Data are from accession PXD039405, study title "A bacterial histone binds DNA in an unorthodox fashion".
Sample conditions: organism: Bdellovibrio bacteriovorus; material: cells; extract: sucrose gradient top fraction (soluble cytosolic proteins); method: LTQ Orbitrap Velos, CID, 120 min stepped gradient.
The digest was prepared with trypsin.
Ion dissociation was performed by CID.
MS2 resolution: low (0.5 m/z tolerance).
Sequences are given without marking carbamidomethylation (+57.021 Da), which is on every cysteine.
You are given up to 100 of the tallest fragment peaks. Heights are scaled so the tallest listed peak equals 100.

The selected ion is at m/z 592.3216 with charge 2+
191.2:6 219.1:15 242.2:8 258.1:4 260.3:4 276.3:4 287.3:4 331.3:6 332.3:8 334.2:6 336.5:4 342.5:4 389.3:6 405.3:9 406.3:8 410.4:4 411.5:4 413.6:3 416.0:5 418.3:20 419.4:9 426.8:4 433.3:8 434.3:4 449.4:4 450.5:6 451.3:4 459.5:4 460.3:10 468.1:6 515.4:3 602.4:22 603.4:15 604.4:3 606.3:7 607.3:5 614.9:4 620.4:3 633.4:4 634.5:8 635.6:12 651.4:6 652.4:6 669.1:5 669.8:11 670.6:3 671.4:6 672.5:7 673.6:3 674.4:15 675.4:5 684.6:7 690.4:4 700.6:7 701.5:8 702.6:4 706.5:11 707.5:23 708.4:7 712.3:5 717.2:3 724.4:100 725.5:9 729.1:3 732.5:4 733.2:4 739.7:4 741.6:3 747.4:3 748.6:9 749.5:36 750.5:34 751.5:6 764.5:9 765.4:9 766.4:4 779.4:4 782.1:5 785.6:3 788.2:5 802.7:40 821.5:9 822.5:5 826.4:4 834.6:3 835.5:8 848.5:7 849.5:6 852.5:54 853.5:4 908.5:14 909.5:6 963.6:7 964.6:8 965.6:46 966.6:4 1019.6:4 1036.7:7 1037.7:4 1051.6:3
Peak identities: y2 +EK 276.3, y3 +I 389.3, y6 +FTS 724.4, y7 +Q 852.5, y8 +L 965.6, y9 +A 1036.7, b2 +FA 219.1, b3 +L 332.3, b4 +Q 460.3, b6 +FT 708.4, b8 +SI 908.5, y2-H2O 258.1, y6-H2O 706.5, y6-NH3 707.5, y7-NH3 835.5, b6-H2O 690.4, a2 191.2, y6 M+1 725.5, y7 M+1 853.5, b8 M+1 909.5, y8 M+1 966.6
Proposed peptide: FALQFTSIEK (near certain, 99%)
Calculated monoisotopic mass: 1182.6285 Da; Bond coverage: 7 of 9; Protein: Cytochrome c domain-containing protein (B9G79_06600, A0A1Z3N736); Position in protein: 304-313